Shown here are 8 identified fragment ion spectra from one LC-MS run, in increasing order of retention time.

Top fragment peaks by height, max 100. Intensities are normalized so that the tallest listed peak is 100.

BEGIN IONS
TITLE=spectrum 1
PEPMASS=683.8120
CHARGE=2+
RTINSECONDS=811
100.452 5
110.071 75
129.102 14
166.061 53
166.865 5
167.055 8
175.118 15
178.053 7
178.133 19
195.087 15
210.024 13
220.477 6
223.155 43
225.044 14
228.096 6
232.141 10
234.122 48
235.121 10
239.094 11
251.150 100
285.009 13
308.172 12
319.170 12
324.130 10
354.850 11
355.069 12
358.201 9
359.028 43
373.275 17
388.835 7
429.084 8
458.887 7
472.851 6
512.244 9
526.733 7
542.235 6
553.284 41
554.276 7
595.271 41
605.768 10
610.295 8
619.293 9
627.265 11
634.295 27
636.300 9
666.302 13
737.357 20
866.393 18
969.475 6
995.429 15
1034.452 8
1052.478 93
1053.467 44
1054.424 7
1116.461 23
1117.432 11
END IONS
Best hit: LHGEETM[Oxidation]PHSGR (0.99)
Matched intensity: 45%
Peak annotations:
- y1, 175.118
- y2, 232.141
- y3, 319.170
- y5, 553.284
- y10, 1116.461
- y11²⁺, 627.265
- b2, 251.150
- b3, 308.172
- y10-CH4SO, 1052.478
- y11-CH4SO²⁺, 595.271
- a2, 223.155
- HGE internal, 324.130
- imm. H, 110.071

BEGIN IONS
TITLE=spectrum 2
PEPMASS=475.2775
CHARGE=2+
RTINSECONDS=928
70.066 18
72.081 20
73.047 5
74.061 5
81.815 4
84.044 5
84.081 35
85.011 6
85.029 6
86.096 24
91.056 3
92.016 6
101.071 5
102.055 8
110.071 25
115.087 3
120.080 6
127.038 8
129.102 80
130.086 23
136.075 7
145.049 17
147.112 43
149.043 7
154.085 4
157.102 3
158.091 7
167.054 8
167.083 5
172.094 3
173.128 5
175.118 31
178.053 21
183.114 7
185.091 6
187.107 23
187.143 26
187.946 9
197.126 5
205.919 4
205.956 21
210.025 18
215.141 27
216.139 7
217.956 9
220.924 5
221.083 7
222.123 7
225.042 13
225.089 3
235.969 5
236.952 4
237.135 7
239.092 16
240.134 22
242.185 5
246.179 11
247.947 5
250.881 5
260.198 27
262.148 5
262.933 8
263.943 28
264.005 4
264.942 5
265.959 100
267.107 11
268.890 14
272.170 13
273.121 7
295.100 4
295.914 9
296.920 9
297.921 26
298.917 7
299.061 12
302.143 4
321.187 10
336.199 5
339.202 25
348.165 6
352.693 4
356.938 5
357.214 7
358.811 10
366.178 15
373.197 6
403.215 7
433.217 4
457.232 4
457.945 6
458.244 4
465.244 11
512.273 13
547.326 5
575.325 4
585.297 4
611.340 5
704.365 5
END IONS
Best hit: [Gln->pyro-Glu]-QKVVHEVK (0.99)
Matched intensity: 30%
Peak annotations:
- y1, 147.112
- y2, 246.179
- y4, 512.273
- y5, 611.340
- b2, 240.134
- b3, 339.202
- b5, 575.325
- b6, 704.365
- b6²⁺, 352.693
- y1-H2O, 129.102
- y1-NH3, 130.086
- y3-H2O, 357.214
- b2-H2O, 222.123
- b3-H2O, 321.187
- a1, 84.044
- imm. V, 72.081
- imm. K-NH3, 84.081
- imm. Q, 101.071
- imm. E, 102.055
- imm. H, 110.071

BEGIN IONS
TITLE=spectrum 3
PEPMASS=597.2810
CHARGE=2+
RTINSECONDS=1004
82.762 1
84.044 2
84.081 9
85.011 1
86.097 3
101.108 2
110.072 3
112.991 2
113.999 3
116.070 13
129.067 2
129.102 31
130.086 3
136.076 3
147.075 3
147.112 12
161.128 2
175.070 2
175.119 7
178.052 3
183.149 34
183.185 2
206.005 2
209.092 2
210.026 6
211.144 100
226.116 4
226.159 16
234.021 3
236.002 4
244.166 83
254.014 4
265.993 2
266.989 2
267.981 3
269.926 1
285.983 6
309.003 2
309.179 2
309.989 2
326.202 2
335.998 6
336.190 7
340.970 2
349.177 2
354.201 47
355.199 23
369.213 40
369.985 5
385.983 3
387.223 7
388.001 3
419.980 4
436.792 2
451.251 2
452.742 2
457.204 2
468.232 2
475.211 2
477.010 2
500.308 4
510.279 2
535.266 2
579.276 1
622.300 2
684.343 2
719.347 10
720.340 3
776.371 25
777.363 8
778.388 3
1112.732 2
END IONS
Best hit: SSDKGPSWSSR (0.90)
Matched intensity: 11%
Peak annotations:
- y1, 175.119
- y3, 349.177
- y4, 535.266
- y5, 622.300
- y6, 719.347
- y7, 776.371
- y8²⁺, 452.742
- b2, 175.070
- b5, 475.211
- b5-H2O, 457.204
- a2, 147.075
- imm. K-NH3, 84.081
- imm. K, 101.108

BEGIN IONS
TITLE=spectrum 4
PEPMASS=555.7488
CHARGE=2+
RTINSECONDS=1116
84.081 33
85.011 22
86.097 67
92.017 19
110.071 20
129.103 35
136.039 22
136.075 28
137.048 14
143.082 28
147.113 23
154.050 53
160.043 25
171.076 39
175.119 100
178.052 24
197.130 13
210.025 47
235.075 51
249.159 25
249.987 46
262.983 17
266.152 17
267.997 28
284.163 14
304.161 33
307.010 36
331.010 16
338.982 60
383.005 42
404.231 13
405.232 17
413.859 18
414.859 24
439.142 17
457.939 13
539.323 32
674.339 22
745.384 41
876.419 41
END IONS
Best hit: SM[Oxidation]MALQEER (0.99)
Matched intensity: 32%
Peak annotations:
- y1, 175.119
- y2, 304.161
- y5, 674.339
- y6, 745.384
- y7, 876.419
- b2, 235.075
- b2-CH4SO, 171.076
- imm. L/I, 86.097

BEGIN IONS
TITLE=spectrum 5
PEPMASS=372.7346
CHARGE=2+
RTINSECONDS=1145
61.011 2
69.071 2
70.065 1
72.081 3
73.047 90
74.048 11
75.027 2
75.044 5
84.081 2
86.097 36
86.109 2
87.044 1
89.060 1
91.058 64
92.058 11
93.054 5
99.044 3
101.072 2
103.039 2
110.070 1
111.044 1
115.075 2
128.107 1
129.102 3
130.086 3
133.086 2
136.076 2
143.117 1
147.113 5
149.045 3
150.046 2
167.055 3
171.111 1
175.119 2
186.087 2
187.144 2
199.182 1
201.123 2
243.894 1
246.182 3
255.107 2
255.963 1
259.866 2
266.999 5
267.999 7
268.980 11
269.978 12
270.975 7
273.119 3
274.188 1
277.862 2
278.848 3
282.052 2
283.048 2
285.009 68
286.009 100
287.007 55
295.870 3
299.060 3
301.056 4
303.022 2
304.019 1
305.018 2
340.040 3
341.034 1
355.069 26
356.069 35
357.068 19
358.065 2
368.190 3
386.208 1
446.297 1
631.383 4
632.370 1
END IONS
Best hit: IGQSLVK (0.90)
Matched intensity: 10%
Peak annotations:
- y1, 147.113
- y2, 246.182
- y4, 446.297
- y6, 631.383
- b2, 171.111
- b4, 386.208
- y1-H2O, 129.102
- y1-NH3, 130.086
- b4-H2O, 368.190
- a2, 143.117
- imm. V, 72.081
- imm. K-NH3, 84.081
- imm. L/I, 86.097
- imm. Q, 101.072

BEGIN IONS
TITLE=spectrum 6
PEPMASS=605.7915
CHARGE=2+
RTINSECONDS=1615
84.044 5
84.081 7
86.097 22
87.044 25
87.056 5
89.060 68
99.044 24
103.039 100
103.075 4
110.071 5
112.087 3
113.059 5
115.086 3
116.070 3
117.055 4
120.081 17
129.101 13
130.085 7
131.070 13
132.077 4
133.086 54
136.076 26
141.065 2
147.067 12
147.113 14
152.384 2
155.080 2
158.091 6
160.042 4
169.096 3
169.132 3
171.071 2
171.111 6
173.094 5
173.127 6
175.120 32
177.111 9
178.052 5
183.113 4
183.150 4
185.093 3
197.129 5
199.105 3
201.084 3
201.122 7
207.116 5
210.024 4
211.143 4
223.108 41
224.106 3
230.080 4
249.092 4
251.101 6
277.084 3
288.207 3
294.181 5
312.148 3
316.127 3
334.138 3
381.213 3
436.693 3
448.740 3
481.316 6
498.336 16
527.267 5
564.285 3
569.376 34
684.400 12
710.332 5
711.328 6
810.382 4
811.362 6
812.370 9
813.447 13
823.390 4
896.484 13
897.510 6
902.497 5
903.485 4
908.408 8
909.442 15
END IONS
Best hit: SYM[Oxidation]EDAPLLR (0.99)
Matched intensity: 29%
Peak annotations:
- y1, 175.120
- y2, 288.207
- y4, 498.336
- y5, 569.376
- y6, 684.400
- y7, 813.447
- b2, 251.101
- y1-NH3, 158.091
- y4-NH3, 481.316
- y8-CH4SO, 896.484
- b3-CH4SO, 334.138
- a2, 223.108
- imm. E-H2O, 84.044
- imm. L/I, 86.097
- imm. R-NH3, 112.087
- imm. Y, 136.076

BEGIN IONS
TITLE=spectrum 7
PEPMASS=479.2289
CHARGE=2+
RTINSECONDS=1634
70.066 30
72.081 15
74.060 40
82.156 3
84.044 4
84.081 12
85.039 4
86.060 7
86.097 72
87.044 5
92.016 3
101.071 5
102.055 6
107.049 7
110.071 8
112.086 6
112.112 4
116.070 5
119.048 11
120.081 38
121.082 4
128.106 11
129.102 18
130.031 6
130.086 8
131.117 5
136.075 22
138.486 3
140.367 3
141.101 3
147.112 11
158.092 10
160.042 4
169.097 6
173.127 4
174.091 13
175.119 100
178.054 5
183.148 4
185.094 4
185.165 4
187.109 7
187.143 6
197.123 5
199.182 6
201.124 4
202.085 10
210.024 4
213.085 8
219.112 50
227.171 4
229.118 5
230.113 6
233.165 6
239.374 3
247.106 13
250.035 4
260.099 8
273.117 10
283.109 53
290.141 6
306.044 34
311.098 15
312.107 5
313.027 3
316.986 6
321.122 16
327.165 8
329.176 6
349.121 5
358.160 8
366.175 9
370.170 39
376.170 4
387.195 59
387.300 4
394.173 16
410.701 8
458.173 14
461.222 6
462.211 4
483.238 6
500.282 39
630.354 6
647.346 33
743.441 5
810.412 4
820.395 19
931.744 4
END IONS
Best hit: M[Oxidation]YFLPDR (0.99)
Matched intensity: 50%
Peak annotations:
- y1, 175.119
- y3, 387.195
- y4, 500.282
- y5, 647.346
- y6, 810.412
- b3, 458.173
- y1-NH3, 158.092
- y2-NH3, 273.117
- y3-NH3, 370.170
- b2-CH4SO, 247.106
- b3-CH4SO, 394.173
- a2, 283.109
- PD internal, 213.085
- imm. P, 70.066
- imm. L/I, 86.097
- imm. R-NH3, 112.086
- imm. F, 120.081
- imm. Y, 136.075
- imm. F isotope, 121.082

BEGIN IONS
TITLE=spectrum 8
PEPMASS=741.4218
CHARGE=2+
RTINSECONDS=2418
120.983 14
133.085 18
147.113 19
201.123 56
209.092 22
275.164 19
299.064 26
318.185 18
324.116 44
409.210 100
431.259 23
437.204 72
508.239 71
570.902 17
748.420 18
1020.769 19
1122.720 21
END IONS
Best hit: [Gln->pyro-Glu]-QPDIALLGFLGVQK (0.90)
Matched intensity: 61%
Peak annotations:
- y1, 147.113
- y4, 431.259
- b2, 209.092
- b3, 324.116
- b4, 437.204
- b5, 508.239
- a4, 409.210

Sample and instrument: Species: Mus musculus. Conditions of this sample: material: cerebral cortex; genotype: 14-3-3θ S232A knock-in; sex: male; time: 3 months of age; extract: anti-14-3-3θ immunoprecipitation. Enzyme: trypsin. For these measurements the instrument was LTQ Orbitrap Velos and fragmentation was done by HCD.